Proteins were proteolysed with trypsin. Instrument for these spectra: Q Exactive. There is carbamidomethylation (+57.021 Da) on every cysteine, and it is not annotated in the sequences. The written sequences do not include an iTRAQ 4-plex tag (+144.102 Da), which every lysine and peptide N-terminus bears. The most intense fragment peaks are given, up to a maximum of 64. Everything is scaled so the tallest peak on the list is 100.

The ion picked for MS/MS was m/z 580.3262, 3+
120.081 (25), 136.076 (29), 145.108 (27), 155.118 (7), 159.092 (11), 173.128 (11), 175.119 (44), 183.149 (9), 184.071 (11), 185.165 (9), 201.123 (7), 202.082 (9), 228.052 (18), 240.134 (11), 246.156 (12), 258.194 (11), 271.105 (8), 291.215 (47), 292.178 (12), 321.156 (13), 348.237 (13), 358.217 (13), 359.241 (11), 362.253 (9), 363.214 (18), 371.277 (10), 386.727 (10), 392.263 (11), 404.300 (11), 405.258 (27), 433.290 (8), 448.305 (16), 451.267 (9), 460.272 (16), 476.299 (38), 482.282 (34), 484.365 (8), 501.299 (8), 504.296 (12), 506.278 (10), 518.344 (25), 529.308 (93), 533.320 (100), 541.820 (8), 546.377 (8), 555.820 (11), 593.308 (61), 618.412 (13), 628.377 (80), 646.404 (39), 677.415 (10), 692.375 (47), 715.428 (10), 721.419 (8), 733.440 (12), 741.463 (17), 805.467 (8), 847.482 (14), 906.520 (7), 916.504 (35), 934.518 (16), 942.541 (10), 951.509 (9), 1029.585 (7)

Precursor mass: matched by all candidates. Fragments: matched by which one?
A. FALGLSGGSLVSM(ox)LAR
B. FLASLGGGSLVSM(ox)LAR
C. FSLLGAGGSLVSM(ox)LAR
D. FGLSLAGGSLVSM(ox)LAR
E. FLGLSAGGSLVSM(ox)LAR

Option A, FALGLSGGSLVSM(ox)LAR.

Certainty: secure
Annotation: 175.119: y1, 246.156: y2, 359.241: y3, 506.278: y4, 593.308: y5, 692.375: y6, 805.467: y7, 292.178: b1, 363.214: b2, 476.299: b3, 533.320: b4, 646.404: b5, 733.440: b6, 847.482: b8, 934.518: b9, 529.308: y5-CH4SO, 628.377: y6-CH4SO, 741.463: y7-CH4SO, 942.541: y10-CH4SO, 715.428: b6-H2O, 916.504: b9-H2O, 1029.585: b10-H2O, 448.305: a3, 618.412: a5, 906.520: a9, 173.128: internal LS-CO, 184.071: internal SGG-H2O, 201.123: internal LS, 202.082: internal SGG, 120.081: imm(F), 145.108: whole tag